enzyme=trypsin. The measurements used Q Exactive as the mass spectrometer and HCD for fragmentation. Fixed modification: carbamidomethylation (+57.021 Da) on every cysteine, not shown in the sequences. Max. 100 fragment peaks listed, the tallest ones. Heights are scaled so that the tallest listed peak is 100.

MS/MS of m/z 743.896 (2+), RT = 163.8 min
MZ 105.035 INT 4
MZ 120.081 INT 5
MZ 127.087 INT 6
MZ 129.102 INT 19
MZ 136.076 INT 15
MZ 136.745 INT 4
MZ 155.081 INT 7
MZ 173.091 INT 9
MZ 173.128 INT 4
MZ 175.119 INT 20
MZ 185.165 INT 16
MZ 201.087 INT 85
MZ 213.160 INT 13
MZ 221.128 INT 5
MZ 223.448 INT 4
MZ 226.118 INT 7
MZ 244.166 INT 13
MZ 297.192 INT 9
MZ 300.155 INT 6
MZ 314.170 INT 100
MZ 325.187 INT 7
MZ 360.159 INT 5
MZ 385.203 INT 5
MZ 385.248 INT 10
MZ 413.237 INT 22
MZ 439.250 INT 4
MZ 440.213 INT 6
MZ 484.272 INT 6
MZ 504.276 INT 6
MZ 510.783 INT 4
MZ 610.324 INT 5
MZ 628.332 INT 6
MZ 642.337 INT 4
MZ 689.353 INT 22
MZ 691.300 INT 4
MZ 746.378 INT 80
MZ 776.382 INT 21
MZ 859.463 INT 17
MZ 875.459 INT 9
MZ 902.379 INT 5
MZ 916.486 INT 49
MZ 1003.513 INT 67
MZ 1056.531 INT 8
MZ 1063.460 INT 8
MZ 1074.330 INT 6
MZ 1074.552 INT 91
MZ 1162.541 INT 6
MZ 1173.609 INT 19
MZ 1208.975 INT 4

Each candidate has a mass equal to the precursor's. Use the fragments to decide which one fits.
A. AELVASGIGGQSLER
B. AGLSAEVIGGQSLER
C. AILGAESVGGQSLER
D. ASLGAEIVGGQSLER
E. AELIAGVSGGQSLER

Candidate A, AELVASGIGGQSLER. Matched b and y ions by option: 14 for A, 6 for B, 5 for C, 5 for D and 7 for E.

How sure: 0.99
Fragment matches: 173.091 a2; 175.119 y1; 185.165 int. LV-CO; 201.087 b2; 213.160 int. LV; 314.170 b3; 413.237 b4; 484.272 b5; 504.276 y4; 610.324 b7-H2O; 628.332 b7; 689.353 y6; 746.378 y7; 859.463 y8; 916.486 y9; 1003.513 y10; 1056.531 y11-H2O; 1074.552 y11; 1173.609 y12